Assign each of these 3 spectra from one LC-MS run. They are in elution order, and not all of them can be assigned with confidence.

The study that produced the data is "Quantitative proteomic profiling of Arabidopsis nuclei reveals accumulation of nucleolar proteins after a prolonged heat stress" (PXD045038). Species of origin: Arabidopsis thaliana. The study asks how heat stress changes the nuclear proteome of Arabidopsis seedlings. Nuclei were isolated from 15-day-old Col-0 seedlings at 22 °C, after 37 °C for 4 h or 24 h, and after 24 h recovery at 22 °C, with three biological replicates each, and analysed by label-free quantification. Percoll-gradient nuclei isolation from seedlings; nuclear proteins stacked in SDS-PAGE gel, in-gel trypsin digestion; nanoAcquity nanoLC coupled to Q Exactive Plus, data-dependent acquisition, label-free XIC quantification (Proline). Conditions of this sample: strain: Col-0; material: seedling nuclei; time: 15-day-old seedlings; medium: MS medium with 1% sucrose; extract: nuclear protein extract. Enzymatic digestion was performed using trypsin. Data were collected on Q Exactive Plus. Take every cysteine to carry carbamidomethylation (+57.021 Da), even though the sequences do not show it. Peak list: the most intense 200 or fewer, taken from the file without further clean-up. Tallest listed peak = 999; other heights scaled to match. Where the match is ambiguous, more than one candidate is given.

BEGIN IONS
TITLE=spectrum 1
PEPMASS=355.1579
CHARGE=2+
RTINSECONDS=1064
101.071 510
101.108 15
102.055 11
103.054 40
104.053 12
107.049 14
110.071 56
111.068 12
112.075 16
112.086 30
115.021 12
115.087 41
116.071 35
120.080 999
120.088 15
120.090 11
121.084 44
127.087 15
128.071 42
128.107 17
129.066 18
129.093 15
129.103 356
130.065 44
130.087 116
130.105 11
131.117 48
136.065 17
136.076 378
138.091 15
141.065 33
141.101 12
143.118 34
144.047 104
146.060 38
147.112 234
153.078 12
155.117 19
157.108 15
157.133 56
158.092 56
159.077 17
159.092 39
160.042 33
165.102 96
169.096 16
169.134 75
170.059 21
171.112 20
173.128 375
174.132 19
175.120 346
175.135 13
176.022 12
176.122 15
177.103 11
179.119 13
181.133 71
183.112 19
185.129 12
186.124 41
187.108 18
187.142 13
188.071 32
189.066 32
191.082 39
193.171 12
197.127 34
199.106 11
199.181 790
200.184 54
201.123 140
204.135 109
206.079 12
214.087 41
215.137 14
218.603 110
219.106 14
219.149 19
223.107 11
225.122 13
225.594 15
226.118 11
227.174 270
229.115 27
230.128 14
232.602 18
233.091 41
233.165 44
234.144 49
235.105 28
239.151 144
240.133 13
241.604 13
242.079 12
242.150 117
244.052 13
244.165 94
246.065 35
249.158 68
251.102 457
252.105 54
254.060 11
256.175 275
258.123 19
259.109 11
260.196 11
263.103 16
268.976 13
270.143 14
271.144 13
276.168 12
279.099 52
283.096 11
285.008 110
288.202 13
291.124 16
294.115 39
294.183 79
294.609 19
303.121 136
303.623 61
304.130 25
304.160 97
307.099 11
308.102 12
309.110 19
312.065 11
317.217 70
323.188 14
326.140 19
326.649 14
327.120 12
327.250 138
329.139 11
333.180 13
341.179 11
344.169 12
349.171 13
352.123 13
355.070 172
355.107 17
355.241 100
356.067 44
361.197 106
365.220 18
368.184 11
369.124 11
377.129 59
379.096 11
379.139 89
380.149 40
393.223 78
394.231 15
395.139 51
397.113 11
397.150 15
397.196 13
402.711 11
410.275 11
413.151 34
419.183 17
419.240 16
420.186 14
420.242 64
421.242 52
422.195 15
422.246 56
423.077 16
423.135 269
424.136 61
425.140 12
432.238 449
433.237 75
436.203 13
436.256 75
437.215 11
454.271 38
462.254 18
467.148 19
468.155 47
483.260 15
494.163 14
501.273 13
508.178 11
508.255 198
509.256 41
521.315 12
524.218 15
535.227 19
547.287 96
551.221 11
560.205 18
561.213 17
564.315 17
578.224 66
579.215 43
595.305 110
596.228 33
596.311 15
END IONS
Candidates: no confident match

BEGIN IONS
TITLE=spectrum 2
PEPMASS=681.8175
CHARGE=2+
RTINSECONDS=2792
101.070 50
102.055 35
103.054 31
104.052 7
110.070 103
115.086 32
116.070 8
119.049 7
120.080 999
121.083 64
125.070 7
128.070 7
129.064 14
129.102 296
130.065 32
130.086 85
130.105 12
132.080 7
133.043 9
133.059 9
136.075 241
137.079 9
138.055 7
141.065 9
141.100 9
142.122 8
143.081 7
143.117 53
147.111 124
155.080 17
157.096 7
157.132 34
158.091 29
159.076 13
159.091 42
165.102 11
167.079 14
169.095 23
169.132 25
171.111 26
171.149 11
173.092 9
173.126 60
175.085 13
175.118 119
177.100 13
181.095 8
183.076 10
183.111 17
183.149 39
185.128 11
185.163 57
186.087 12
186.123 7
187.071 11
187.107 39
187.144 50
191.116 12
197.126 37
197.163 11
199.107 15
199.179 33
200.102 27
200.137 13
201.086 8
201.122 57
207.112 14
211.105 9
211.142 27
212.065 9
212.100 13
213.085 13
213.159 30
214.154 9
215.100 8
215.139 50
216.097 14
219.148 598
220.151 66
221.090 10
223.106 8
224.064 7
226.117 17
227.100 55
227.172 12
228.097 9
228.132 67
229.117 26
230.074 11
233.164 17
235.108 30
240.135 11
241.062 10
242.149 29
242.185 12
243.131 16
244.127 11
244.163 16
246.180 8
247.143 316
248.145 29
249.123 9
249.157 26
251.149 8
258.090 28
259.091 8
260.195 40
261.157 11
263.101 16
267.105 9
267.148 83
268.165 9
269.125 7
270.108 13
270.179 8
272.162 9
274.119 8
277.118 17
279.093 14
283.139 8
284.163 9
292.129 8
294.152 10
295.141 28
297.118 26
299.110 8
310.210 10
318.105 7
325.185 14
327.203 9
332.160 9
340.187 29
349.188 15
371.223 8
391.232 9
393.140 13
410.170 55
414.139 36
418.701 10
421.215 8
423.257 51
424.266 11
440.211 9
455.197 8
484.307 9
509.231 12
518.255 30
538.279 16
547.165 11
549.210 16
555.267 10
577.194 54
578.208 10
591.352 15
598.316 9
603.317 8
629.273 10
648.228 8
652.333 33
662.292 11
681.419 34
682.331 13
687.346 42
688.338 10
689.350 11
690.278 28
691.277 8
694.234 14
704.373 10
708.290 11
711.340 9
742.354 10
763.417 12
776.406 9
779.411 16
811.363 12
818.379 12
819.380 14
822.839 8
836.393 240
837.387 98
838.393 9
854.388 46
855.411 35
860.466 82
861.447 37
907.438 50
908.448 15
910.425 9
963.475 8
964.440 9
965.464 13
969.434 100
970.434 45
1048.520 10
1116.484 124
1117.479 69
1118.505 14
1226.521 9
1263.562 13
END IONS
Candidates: unidentified

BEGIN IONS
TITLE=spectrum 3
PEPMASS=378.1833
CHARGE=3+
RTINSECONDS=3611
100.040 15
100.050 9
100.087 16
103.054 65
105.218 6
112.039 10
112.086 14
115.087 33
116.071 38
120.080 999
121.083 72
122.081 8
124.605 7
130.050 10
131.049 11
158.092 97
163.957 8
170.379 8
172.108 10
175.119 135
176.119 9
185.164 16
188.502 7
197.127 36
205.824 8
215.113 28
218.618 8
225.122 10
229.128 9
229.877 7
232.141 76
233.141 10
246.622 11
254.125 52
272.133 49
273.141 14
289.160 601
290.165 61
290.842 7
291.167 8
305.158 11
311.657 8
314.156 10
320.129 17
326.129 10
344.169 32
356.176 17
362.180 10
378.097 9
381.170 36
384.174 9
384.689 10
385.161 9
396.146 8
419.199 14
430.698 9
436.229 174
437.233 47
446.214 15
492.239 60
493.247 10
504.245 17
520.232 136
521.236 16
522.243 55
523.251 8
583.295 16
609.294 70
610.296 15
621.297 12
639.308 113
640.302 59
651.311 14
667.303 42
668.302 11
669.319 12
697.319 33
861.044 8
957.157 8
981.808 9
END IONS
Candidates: no reliable match